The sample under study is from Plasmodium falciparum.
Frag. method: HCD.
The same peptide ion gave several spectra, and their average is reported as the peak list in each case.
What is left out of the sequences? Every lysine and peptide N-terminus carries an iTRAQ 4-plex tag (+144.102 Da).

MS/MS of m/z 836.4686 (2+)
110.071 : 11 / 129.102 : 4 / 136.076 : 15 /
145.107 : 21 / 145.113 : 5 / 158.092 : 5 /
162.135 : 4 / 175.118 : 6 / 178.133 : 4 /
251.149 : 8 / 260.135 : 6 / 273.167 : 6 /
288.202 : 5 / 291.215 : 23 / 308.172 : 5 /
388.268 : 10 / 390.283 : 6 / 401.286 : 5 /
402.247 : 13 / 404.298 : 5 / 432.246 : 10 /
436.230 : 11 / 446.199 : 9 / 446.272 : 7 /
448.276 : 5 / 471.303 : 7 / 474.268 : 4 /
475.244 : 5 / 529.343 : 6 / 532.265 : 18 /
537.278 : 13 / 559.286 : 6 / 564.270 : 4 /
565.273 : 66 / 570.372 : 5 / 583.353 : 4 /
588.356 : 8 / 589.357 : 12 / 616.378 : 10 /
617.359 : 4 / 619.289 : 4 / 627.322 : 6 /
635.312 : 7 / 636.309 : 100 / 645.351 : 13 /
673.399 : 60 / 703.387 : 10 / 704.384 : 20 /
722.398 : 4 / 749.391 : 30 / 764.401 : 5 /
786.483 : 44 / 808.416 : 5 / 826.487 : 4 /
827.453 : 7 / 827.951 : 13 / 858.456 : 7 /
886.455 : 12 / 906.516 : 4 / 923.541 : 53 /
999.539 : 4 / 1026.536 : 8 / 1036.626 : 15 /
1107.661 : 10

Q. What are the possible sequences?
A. YQEALHLGSQLLR
Match probability: 99%
Alternative assignments: nothing close

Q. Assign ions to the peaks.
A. b4+ = 636.309 | b3+ = 565.273 | y6+ = 673.399 | y8+ = 923.541 | y7+ = 786.483 | b5+ = 749.391 | cleaved tag = 145.107 | immonium Y = 136.076 | y9+ = 1036.626 | precursor-NH3++ = 827.951 | a3+ = 537.278 | b6+ = 886.455 | b2+ = 436.230 | immonium H = 110.071 | y5+ = 616.378 | y10+ = 1107.661 | LH internal = 251.149 | a6+ = 858.456 | y1+ = 175.118 | b10-H2O++ = 627.322 | y4+ = 529.343 | b1+ = 308.172 | y1-NH3+ = 158.092 | y2+ = 288.202 | y3+ = 401.286 | y8-NH3+ = 906.516 | b4-NH3+ = 619.289 | b7+ = 999.539

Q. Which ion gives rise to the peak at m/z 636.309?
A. That peak, m/z 636.309, is b4+: the first 4 residues (YQEA), charge 1+.